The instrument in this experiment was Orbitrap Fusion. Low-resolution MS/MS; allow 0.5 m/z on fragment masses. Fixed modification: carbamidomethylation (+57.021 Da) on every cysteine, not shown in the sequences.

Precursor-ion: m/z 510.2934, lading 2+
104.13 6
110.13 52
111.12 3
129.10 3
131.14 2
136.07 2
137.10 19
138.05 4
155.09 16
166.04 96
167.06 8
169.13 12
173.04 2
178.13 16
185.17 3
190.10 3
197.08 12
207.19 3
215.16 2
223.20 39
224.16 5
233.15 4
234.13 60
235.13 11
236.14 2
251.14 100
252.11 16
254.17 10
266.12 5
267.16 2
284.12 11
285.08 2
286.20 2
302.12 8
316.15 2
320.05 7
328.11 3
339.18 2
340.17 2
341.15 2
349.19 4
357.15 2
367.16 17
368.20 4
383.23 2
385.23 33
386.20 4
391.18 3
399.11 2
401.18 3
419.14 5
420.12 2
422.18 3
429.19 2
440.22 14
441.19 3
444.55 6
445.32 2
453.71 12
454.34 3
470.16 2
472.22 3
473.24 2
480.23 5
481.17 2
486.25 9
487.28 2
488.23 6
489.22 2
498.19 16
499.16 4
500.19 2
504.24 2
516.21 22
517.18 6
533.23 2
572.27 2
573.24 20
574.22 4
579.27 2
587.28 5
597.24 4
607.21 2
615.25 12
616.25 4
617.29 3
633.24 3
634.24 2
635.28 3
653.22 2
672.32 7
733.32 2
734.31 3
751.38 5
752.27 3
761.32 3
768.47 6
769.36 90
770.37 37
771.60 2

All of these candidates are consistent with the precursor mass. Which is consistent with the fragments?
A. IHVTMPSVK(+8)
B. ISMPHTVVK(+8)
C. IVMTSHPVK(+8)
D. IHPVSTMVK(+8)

D. Compare the matched b and y ions: 10 for A, 7 for B, 7 for C and 13 for D.

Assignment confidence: confident
Fragment ions: [(110.13, "immonium H"), (137.10, "y(1)-H2O"), (155.09, "y(1)"), (223.20, "a(2)"), (233.15, "b(2)-H2O"), (251.14, "b(2)"), (254.17, "y(2)"), (367.16, "y(3)-H2O"), (385.23, "y(3)"), (386.20, "y(3) M+1"), (453.71, "y(8)(2+)"), (486.25, "y(4)"), (487.28, "y(4) M+1"), (516.21, "b(5)-H2O"), (517.18, "b(5)-H2O M+1"), (573.24, "y(5)"), (574.22, "y(5) M+1"), (635.28, "b(6)"), (672.32, "y(6)"), (751.38, "y(7)-H2O"), (752.27, "y(7)-H2O M+1"), (769.36, "y(7)"), (770.37, "y(7) M+1")]